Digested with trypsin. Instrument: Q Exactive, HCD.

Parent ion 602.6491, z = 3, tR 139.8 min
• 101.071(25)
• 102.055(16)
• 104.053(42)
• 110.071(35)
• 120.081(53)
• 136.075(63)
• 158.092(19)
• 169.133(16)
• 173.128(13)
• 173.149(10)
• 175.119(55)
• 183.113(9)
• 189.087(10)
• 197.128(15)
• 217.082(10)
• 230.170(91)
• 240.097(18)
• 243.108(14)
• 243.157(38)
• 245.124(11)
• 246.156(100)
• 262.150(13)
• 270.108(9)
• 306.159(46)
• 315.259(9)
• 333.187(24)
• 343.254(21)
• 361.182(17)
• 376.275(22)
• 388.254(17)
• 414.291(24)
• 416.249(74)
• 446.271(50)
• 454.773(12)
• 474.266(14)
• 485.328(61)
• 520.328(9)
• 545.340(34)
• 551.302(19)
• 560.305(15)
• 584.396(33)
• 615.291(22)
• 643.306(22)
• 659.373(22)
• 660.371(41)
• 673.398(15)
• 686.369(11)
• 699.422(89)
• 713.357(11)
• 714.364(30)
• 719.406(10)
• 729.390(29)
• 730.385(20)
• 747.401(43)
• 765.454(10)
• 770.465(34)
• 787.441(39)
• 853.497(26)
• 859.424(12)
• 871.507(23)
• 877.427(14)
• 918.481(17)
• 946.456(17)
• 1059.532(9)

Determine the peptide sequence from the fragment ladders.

The uncharged mass of the precursor at m/z 602.6491 (3+) is 1804.925 Da.

y series, reading in from the C-terminus, initial value water plus a proton (19.018):
y1 175.119: +156.101 = R
y2 246.156: +71.037 = A
y3 361.182: +115.026 = D
y4 474.266: +113.084 = L/I
y6 730.385: +256.119 = a gap consistent with Q + Q
y7 859.424: +129.039 = E
y8 946.456: +87.032 = S
y9 1059.532: +113.076 = L/I
MH+ - last y ion: 746.40 = a gap that this step does not resolve

We read the b series from the N-terminus, starting from a proton (1.007):
b1 416.249: +415.242 = W with the terminal +229.16
b3 660.371: +244.122 = a gap that fits F + P, or L/I + M (order open)
b4 747.401: +87.030 = S

These singly charged ions give only part of the sequence: (+229.16)-W[gap 244.122]SLSE[gap 256.119]LDAR. L stands for leucine or isoleucine, which have the same mass.

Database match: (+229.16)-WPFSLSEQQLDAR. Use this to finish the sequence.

PF weighs 244.121, for the gap of 244.122.
QQ weighs 256.117, for the gap of 256.119.
Total: 1804.931 Da calculated, 1804.925 Da from the precursor.

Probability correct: 99%
Labelled peaks:
101.071	immonium Q
102.055	immonium E
120.081	immonium F
158.092	y1-NH3
175.119	y1
230.170	cleaved tag
246.156	y2
361.182	y3
388.254	a1
416.249	b1
474.266	y4
660.371	b3
713.357	y6-NH3
719.406	a4
729.390	b4-H2O
730.385	y6
747.401	b4
859.424	y7
946.456	y8
1059.532	y9